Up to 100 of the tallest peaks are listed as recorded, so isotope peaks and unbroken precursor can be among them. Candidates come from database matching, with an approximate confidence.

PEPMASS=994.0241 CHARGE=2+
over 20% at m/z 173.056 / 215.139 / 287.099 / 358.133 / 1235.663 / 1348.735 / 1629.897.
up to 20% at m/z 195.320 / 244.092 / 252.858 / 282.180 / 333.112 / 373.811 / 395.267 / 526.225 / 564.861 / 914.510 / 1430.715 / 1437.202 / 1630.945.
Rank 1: [Carbamyl]-ENAPAIIFIDEIDAIATK [40%] or something else [60%]
Assignments:
b1 173.06
internal PAI 282.18
b2 287.10
b3 358.13
internal PAII 395.27
b5 526.23
y11 1235.66
y12 1348.74
y15 1629.90

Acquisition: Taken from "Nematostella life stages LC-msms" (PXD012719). The sample derives from Nematostella vectensis. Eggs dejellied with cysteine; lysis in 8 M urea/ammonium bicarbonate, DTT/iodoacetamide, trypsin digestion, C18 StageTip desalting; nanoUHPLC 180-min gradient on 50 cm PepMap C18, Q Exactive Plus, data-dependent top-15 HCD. Peptides were generated by digestion with trypsin. Multiply charged fragments may be listed at their singly charged m/z, since the data were charge-deconvoluted.